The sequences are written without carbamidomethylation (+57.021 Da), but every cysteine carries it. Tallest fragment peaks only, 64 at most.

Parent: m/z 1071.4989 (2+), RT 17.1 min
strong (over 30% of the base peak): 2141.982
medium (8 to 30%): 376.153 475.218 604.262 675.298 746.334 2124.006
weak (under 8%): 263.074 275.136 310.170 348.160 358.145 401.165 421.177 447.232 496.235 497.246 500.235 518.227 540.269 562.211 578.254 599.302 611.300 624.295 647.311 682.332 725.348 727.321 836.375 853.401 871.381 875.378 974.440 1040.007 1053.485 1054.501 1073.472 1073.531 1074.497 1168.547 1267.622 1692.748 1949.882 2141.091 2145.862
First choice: M[Oxidation]DIVEAAEVDSIQTQADYK (0.99)
Elemental formula: C90H144N22O36S
Calculated mass: 2140.9834 Da
Intensity explained: 77%
Cleavages seen: 13 of 18
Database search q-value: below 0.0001
Source protein: Peptidase M16 domain protein (Amuc_0576, B2UPD6)
Location: 317-335
Organism: Akkermansia muciniphila
Neutral mass: 2140.983 Da
Marked peaks:
m/z 263.07: b2
m/z 310.17: y2
m/z 348.16: a3
m/z 358.15: b3-H2O
m/z 376.15: b3
m/z 401.17: int. EAAE
m/z 475.22: b4
m/z 496.24: y4
m/z 604.26: b5
m/z 611.30: b6-CH4SO
m/z 624.30: y5
m/z 675.30: b6
m/z 725.35: y6
m/z 746.33: b7
m/z 836.38: y7-NH3
m/z 853.40: y7
m/z 875.38: b8
m/z 974.44: b9
m/z 1168.55: y10
m/z 1267.62: y11
m/z 2141.98: precursor

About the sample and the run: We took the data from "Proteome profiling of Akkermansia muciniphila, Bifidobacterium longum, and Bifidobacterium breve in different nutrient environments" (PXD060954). Species of origin: Akkermansia muciniphila ATCC BAA-835. Experimental condition: strain: ATCC BAA-835; treatment: monoculture; medium: BHI base medium; material: cell pellet; time: 24 h. Proteolytic enzyme: trypsin. Source instrument: timsTOF Pro.